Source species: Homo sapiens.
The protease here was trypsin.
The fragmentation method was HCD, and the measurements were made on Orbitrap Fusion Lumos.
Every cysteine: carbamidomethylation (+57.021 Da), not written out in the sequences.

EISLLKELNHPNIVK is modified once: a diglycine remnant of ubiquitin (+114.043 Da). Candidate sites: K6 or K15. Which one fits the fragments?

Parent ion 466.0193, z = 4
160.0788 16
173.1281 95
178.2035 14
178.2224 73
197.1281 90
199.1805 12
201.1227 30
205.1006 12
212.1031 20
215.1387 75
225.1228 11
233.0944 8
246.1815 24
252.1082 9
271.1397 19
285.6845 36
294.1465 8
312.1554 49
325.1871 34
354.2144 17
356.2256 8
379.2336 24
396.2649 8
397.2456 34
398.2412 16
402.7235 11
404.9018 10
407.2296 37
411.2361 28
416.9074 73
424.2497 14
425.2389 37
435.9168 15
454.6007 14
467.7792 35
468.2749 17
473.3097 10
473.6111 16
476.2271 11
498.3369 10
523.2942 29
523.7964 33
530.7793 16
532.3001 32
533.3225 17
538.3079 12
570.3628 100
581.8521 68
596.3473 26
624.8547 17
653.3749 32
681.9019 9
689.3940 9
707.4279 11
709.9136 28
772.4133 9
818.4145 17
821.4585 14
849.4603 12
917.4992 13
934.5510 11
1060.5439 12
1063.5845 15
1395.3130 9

y5(2+) at 285.6845, y8(2+) at 467.7792 and y5 at 570.3628: consistent with K6, not with K15. Position of the modification: K6. Written out: EISLLK[GG]ELNHPNIVK.

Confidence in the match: 0.99
Fragment matches: 570.3628 [y5] | 215.1387 [a2] | 312.1554 [b3-H2O] | 425.2389 [b4-H2O] | 285.6845 [y5(2+)] | 467.7792 [y8(2+)] | 325.1871 [int. PNI] | 523.7964 [y9-H2O(2+) M+1] | 653.3749 [y10(2+)] | 532.3001 [y9(2+)] | 523.2942 [y9-H2O(2+)] | 709.9136 [y11(2+)] | 411.2361 [y7(2+)] | 246.1815 [y2] | 354.2144 [y6(2+)] | 473.6111 [y11(3+)] | 435.9168 [y10(3+)] | 1063.5845 [y9] | 821.4585 [y7] | 849.4603 [b14-NH3(2+)] | 225.1228 [b2-H2O] | 402.7235 [y7-NH3(2+)] | 707.4279 [y6] | 934.5510 [y8] | 473.3097 [y4]